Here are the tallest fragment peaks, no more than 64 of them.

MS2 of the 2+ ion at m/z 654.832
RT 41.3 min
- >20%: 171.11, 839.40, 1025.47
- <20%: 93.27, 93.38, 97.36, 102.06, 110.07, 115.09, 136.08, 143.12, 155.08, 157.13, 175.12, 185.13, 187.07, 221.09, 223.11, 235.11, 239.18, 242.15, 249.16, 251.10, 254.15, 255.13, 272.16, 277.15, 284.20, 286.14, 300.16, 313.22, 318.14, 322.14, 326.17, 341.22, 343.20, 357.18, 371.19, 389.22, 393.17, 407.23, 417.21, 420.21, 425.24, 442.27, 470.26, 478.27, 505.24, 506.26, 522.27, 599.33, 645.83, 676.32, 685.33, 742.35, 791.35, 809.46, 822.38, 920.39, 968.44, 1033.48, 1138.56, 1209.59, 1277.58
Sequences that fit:
1. VALGEPGYPSYR 99%
PTMs: none | Calculated mass: 1307.6510 Da | Explained intensity: 77% | Bond coverage: 9 of 11 | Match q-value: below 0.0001 | Taxon: Paracoccus denitrificans | Observed mass: 1307.649 Da | Order taken from the database: P9-Y11
Ions assigned: 839.40 [y7] | 171.11 [b2] | 1025.47 [y9] | 522.27 [y4] | 420.21 [y7 2+] | 143.12 [a2] | 300.16 [internal LGE] | 1138.56 [y10] | 136.08 [immonium Y] | 371.19 [internal ALGE] | 185.13 [internal AL] | 742.35 [y6] | 187.07 [internal GE] | 968.44 [y8] | 175.12 [y1] | 242.15 [internal ALG] | 442.27 [a5] | 505.24 [y4-NH3] | 157.13 [internal AL-CO] | 284.20 [b3] | 341.22 [b4] | 470.26 [b5] | 822.38 [y7-NH3] | 318.14 [internal PGY] | 102.06 [immonium E] | 251.10 [internal SY] | 645.83 [p-H2O 2+] | 685.33 [y5] | 155.08 [internal PG] | 1209.59 [y11] | 223.11 [internal SY-CO] | 313.22 [a4]

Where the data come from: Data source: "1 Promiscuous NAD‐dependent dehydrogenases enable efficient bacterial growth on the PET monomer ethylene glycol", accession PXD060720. The sample material stems from Paracoccus denitrificans SD1. Conditions of this sample: material: cells. Proteolysis was carried out with trypsin. Spectra from Orbitrap Exploris 480, fragmentation method HCD.